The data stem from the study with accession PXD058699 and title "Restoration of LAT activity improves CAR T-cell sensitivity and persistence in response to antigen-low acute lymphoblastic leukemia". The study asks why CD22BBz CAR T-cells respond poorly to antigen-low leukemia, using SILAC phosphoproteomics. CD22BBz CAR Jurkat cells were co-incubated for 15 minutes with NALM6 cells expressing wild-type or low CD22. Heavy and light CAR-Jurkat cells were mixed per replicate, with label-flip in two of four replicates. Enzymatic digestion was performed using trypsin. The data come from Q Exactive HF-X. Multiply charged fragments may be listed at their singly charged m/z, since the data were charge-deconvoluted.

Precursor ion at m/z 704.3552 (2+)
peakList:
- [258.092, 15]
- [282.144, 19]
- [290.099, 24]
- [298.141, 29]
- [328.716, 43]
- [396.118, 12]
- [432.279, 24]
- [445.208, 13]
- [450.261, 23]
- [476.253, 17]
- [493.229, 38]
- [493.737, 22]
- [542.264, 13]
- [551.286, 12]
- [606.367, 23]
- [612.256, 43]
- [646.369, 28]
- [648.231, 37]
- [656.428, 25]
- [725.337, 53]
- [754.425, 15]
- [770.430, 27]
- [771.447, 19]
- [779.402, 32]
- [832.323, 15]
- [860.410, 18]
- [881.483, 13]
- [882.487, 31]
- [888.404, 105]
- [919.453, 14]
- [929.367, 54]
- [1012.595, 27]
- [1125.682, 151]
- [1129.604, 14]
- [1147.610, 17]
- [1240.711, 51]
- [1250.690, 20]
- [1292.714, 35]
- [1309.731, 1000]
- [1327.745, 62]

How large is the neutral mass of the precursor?
Taking the proton mass 1.00728 off the m/z and then multiplying by 2 gives 1406.696 Da.

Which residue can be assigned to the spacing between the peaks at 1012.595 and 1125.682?
The distance between the peaks is 113.087, which fits the residue mass of leucine or isoleucine (L/I), 113.084.

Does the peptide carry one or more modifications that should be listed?
Yes. To report: phosphorylation on S1, a heavy SILAC label on R10 and a heavy SILAC label on R11.

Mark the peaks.
b3-98 (298.141), y5^2 (328.716), b3 (396.118), y7^2 (450.261), y5 (656.428), y6-17 (754.425), y6 (771.447), y7-17 (882.487), y8 (1012.595), y9 (1125.682), b10-98 (1129.604), y10 (1240.711)

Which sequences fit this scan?
#1 S(ph)DLIQDEALR(+6)R(+6) (very high, 99%)

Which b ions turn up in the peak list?
b3.

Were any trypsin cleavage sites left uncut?
There are none.

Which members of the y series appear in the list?
y5, y6, y7, y8, y9 and y10.